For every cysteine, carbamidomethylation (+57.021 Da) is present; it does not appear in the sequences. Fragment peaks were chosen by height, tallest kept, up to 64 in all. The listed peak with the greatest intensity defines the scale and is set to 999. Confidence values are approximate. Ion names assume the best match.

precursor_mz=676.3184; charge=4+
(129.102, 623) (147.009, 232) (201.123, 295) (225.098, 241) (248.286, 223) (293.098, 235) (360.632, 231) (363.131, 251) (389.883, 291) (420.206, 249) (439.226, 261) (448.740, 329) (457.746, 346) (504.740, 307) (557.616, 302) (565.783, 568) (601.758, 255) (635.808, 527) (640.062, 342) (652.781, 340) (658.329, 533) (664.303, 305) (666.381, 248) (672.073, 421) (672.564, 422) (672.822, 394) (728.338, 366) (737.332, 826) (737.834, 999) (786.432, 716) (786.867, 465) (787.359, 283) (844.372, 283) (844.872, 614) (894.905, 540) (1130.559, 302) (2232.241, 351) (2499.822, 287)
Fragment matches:
  601.758 y10^2
  737.332 y13^2
  786.867 y14^2
  844.372 y15^2
  894.905 y16^2
  658.329 b5
  786.432 b6
  457.746 b7^2
  1130.559 b9
  565.783 b9^2
  448.740 b7-H2O^2
  201.123 a2
  672.073 precursor-NH3^4
  225.098 int SH
  363.131 int SGMS
  737.834 y13^2 iso1
Best candidate: DLRWSKQTDVGITHFRSGMSHDE (probable, 90%)
Precursor error: -8.2 ppm
Explained intensity: 50%
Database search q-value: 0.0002
Taxon: Trichoplusia ni
Measured neutral mass: 2701.244 Da
Order taken from the database: D1-S5, G11-T13, H14-E23

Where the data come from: Derived from Trichoplusia ni. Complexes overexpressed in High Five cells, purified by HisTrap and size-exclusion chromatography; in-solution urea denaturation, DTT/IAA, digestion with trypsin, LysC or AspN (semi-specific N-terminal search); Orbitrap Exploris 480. Sample conditions: strain: High Five cells; material: purified recombinant human UBR4/KCMF1/CALM1 complex with copurified insect proteins; extract: HisTrap affinity and size-exclusion purification. Protease: Asp-N. Precursors were fragmented using HCD; instrument: Orbitrap Exploris 480.